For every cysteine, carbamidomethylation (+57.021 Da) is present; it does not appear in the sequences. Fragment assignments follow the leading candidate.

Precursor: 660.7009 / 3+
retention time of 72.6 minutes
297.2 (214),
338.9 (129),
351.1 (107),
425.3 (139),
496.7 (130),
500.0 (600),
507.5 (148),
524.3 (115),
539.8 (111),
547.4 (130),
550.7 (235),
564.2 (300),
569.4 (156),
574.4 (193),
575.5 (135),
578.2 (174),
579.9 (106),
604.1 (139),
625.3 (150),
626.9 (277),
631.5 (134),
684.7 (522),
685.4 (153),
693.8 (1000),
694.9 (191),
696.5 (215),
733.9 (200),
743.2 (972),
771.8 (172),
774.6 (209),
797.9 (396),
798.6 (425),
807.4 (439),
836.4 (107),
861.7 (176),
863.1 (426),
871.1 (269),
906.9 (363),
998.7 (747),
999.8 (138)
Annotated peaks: y6 at 574.4, y10 at 998.7, y10²⁺ at 500.0, y11²⁺ at 564.2, y14²⁺ at 693.8, y15²⁺ at 743.2, y16²⁺ at 807.4, y17²⁺ at 871.1, y18²⁺ at 906.9, y7-NH3 at 685.4, b4-NH3 at 351.1, b9-H2O at 836.4, y10 isotope at 999.8
Call: APAQQVGTTKPQAQLSGLGK
Chance of being right: 0.90
Next best: none close
Mods: none
Precursor mass error: +0.4 ppm
Protein: Protein piccolo (PCLO, F1N415)
Residues: 375-394
Taxon: Bos taurus
Order not fixed by the main ion series: A1-P2, G7-T9, P11-Q14, L15-K20

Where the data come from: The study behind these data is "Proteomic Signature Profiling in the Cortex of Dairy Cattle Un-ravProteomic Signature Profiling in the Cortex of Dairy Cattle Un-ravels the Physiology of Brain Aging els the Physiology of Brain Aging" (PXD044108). Sample organism: Bos taurus. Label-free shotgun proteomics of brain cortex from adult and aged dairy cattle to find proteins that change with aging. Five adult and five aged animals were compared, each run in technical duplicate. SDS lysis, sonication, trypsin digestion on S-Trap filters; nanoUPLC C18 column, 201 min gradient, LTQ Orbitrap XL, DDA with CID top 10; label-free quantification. Protease: trypsin. MS/MS fragmentation: CID. Fragment tolerance: 0.5 m/z.